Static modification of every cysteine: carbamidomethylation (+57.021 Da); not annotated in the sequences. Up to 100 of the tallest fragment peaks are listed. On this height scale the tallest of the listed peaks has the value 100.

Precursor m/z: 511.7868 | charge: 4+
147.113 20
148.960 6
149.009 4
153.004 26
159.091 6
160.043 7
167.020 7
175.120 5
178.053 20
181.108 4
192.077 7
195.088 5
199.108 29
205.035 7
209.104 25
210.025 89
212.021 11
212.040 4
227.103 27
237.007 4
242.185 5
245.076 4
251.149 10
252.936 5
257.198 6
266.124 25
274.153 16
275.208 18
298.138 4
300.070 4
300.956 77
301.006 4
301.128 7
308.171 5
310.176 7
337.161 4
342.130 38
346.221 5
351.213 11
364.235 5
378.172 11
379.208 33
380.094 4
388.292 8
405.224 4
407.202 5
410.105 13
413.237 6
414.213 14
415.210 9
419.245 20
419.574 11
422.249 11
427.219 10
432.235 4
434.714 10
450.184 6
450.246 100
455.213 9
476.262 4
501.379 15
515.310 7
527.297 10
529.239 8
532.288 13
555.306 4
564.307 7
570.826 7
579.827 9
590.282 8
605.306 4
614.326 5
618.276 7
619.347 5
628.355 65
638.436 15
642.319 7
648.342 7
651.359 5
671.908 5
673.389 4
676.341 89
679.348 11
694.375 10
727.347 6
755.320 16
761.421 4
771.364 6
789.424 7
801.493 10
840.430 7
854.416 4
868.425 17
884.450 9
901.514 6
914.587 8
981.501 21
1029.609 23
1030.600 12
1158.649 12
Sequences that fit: {"AHGLAPEIPEDLYHLIKK": "very strong"}
Elemental formula: C95H150N24O26; Mass error: +1.4 ppm; Intensity explained: 50%; Observed mass: 2043.118 Da
Fragment ions: 450.246 is b5, 676.341 is b7, 628.355 is y10++, 342.130 is internal PED, 379.208 is b4, 266.124 is b3, 209.104 is b2, 1029.609 is y8, 147.113 is y1, 419.245 is y10+++, 275.208 is y2, 274.153 is b6++, 638.436 is y5, 501.379 is y4, 414.213 is internal LYH, 1158.649 is y9, 351.213 is a4, 422.249 is a5, 527.297 is internal LYHL, 801.493 is y6, 455.213 is internal IPED, 579.827 is y9++, 529.239 is internal DLYH, 914.587 is y7, 388.292 is y3, 789.424 is b8, 648.342 is a7, 570.826 is y9-H2O++, 618.276 is internal PEDLY, 515.310 is y8++, 257.198 is y2-H2O, 364.235 is internal HLI, 619.347 is y10-H2O++, 308.171 is internal HGL, 432.235 is b5-H2O, 298.138 is internal APE, 181.108 is a2

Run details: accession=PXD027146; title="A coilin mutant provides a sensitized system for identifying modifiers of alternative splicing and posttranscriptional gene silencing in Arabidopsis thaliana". The sample was obtained from Arabidopsis thaliana. Conditions of this sample: strain: Col-0; material: seedlings; time: 2 weeks old. Protease: trypsin. How were the spectra acquired? On Q Exactive, using HCD.